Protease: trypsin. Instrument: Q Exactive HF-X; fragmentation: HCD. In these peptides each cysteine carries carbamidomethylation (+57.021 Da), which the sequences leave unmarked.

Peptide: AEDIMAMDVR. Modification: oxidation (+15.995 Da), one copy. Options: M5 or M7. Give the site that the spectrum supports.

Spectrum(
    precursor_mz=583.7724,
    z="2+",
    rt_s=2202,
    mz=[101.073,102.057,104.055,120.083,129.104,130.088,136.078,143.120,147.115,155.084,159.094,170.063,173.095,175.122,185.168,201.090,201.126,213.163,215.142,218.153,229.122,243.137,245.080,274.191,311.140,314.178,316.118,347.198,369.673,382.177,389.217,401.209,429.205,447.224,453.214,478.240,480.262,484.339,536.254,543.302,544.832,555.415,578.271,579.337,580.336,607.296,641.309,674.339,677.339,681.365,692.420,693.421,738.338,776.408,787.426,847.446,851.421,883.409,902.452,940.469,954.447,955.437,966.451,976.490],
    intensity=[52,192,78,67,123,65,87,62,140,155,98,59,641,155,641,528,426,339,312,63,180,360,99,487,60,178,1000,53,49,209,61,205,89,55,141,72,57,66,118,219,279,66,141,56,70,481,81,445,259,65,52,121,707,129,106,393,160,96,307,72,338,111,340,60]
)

The modification is on M7: AEDIMAM[Oxidation]DVR. The fragment evidence, y(4) at 536.254 and y(5) at 607.296, agrees with M7 but not with M5.

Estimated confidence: very strong
Peak identities:
  175.122 y(1)
  274.191 y(2)
  389.217 y(3)
  536.254 y(4)
  607.296 y(5)
  738.338 y(6)
  369.673 y(6)^2
  851.421 y(7)
  966.451 y(8)
  201.090 b(2)
  316.118 b(3)
  429.205 b(4)
  674.339 y(6)-CH4SO
  787.426 y(7)-CH4SO
  902.452 y(8)-CH4SO
  173.095 a(2)
  401.209 a(4)
  102.057 imm(E)
  104.055 imm(M)